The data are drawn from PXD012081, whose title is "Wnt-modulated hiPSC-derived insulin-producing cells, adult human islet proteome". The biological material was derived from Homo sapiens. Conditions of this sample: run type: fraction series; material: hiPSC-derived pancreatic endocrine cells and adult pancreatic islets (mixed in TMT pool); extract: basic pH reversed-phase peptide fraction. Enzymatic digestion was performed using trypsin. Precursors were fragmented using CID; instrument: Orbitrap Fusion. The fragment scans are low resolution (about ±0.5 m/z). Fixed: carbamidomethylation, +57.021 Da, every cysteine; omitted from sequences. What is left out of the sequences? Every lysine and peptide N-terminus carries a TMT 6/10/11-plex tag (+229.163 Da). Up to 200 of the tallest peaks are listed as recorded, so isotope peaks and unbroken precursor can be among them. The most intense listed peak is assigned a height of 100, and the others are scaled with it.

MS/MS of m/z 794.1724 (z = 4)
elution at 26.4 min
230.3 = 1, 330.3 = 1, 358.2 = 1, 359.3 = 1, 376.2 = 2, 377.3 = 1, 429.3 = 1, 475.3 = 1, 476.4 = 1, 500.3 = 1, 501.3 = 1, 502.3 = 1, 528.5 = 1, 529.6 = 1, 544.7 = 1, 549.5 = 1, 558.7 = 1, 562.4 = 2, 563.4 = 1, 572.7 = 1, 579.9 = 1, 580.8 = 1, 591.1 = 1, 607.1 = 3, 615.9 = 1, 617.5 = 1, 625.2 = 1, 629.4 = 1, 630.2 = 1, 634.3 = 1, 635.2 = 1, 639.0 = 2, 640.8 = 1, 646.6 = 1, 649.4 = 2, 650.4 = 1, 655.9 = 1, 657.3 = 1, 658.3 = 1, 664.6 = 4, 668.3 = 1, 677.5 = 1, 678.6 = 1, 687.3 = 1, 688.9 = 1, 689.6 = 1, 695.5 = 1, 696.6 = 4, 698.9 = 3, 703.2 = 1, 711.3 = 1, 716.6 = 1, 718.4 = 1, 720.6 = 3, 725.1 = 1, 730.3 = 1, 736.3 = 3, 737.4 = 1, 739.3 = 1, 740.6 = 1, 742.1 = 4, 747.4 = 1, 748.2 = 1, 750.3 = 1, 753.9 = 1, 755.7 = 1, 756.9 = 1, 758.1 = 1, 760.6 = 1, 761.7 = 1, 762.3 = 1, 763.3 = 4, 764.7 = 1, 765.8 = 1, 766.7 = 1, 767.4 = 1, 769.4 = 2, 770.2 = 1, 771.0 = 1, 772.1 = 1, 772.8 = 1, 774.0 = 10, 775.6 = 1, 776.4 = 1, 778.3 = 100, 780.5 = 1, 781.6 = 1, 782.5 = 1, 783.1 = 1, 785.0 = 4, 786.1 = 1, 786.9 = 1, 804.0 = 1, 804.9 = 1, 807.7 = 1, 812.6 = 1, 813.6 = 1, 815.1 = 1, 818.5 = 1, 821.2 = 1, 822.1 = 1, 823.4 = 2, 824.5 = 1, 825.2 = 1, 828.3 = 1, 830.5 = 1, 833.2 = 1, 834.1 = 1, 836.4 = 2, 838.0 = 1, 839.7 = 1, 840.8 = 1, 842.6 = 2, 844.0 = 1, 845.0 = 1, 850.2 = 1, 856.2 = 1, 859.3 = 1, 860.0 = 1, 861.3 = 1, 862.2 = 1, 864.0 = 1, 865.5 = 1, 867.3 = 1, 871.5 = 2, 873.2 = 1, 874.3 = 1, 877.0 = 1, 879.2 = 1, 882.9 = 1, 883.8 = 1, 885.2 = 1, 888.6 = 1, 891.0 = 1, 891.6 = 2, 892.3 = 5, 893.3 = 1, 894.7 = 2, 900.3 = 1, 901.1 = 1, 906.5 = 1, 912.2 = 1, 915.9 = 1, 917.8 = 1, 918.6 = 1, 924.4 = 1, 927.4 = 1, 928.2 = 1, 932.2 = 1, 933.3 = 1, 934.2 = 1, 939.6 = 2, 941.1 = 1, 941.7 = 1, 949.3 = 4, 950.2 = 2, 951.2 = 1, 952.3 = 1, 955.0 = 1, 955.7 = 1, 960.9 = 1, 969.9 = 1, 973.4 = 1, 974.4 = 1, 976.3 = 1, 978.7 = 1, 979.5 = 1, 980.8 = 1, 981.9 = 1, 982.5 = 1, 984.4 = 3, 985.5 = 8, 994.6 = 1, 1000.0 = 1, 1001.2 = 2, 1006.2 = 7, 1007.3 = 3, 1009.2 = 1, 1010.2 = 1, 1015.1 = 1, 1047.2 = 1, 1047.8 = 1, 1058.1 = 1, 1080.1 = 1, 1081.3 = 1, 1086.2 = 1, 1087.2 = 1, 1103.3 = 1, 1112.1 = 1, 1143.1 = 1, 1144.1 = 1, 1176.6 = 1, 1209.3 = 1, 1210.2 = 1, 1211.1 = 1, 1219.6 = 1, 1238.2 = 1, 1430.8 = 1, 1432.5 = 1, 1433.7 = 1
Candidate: QAVEM[+15.9949]KN[+0.9840]DKSEEEQSSSSVK
Estimated probability: 75%
Close rivals: Q[+0.9840]AVEM[+15.9949]KNDKSEEEQSSSSVK 10%; QAVEM[+15.9949]KNDKSEEEQ[+0.9840]SSSSVK 5%
From protein: Heterogeneous nuclear ribonucleoproteins C1/C2 (HNRNPC, P07910); Location: 224-243; Measured neutral mass: 3172.660 Da
Identified fragments under the best match:
m/z 649.4: y4
m/z 736.3: y5 +S
m/z 892.3: y12^2
m/z 949.3: y13^2 +D
m/z 639.0: b7^2
m/z 696.6: b8^2 +D
m/z 698.9: b12^3
m/z 778.3: b14-H2O^3
m/z 650.4: y4 M+1
m/z 737.4: y5 M+1